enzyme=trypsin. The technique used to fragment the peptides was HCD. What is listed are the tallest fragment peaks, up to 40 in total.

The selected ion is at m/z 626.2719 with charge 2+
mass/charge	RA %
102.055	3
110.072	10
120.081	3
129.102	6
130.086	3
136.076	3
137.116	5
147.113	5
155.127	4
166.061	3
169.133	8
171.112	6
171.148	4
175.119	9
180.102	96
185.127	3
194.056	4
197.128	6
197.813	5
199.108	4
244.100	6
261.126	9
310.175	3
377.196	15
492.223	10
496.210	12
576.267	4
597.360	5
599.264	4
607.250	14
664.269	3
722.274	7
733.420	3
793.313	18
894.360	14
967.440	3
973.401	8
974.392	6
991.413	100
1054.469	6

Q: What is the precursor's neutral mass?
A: 1250.529 Da, found by subtracting 1.00728 from the m/z and multiplying the difference by 2.

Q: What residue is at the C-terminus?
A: R, that is, arginine.

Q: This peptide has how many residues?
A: The peptide is 11 residues long.

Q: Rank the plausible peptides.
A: LM(+15.99)PTADDDMAR [99%]

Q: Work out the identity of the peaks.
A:
mz,ion
171.112,int PT-CO
175.119,y1
197.128,b2-CH4SO
199.108,int PT
261.126,b2
377.196,y3
492.223,y4
496.210,y9²⁺
607.250,y5
722.274,y6
793.313,y7
894.360,y8
973.401,y9-H2O
974.392,y9-NH3
991.413,y9

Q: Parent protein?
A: Ubiquitin carboxyl-terminal hydrolase 24 (USP24, Q9UPU5), residues 1185 to 1195.